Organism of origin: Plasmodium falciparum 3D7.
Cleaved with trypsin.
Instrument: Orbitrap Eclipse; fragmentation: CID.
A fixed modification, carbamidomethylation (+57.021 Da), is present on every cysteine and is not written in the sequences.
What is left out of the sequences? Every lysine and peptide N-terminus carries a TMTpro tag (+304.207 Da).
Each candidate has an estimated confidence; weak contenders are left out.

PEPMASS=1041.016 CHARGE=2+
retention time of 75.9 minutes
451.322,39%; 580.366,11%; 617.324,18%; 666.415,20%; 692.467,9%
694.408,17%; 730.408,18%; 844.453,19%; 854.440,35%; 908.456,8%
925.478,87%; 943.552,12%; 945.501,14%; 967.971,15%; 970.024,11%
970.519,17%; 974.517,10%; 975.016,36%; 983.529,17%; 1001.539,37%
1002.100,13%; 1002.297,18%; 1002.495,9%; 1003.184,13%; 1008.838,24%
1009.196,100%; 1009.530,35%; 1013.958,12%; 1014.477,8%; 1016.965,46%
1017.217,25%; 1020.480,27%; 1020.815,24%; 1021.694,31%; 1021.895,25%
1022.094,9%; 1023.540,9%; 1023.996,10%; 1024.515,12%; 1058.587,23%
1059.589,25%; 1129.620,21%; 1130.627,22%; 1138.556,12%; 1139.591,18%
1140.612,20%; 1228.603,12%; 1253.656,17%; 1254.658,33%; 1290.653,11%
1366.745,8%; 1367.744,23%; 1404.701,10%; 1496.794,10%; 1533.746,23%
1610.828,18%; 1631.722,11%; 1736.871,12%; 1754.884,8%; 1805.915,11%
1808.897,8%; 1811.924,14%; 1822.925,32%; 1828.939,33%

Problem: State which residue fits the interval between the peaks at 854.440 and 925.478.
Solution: That is a gap of 71.038, so it matches alanine (A) (residue mass 71.037).

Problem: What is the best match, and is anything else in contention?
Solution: S[Phospho]NELNTIACNEK [high]

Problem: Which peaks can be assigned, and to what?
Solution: {"451.322": "y1", "580.366": "y2", "617.324": "b3-98", "694.408": "y3", "730.408": "b4-98", "844.453": "b5-98", "854.440": "y4", "908.456": "y5-17", "925.478": "y5", "945.501": "b6-98", "1058.587": "b7-98", "1059.589": "b7-98 isotope", "1129.620": "b8-98", "1130.627": "b8-98 isotope", "1138.556": "b7-18", "1253.656": "y8", "1366.745": "y9"}

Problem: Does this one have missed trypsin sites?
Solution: The peptide contains none.

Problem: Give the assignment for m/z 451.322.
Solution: What appears at m/z 451.322 is y1, namely the last residue (K), charge 1+.

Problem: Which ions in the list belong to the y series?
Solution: y1, y2, y3, y4, y5, y8 and y9.